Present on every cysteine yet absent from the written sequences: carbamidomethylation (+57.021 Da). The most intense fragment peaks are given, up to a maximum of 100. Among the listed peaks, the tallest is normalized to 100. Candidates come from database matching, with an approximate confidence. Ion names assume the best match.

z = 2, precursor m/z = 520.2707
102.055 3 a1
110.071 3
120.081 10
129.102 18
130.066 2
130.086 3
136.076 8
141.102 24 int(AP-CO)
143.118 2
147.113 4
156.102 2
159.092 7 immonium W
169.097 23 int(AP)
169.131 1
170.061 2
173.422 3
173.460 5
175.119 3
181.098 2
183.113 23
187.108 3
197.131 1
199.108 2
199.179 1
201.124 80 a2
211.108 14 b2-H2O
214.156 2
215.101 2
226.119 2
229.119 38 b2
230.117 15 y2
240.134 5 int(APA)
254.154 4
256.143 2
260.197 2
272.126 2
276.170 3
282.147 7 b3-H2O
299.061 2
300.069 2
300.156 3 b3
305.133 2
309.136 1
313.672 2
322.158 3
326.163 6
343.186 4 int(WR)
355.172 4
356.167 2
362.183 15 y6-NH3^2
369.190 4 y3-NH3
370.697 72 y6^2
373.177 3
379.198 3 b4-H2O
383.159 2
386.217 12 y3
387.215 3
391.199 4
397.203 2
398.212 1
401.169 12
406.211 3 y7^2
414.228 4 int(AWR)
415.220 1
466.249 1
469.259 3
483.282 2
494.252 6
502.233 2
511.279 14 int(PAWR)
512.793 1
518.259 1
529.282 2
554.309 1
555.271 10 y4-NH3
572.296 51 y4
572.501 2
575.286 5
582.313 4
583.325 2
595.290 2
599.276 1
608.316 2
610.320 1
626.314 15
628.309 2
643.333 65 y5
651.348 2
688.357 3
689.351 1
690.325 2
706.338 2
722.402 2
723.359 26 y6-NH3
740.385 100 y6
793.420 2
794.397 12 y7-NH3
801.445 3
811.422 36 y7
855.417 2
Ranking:
1. EVAPAWRPN: 99%
Modifications: none; Chemical formula: C47H70N14O13; Precursor mass error: +2.1 ppm; Intensity explained: 73%; Cleavages seen: 6 of 8; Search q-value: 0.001; Protein: Major outer membrane protein (HMPREF0397_1003, D5RCR8); Residues: 49-57; Organism: Fusobacterium nucleatum; Neutral mass: 1038.527 Da; Termini: one end was not made by the enzyme; Order not fixed by the main ion series: E1-V2, P8-N9

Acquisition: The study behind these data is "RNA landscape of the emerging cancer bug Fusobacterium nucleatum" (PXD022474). Species: Fusobacterium nucleatum subsp. nucleatum ATCC 23726. Digestion: trypsin. MS instrument: Orbitrap Fusion | fragmentation: HCD.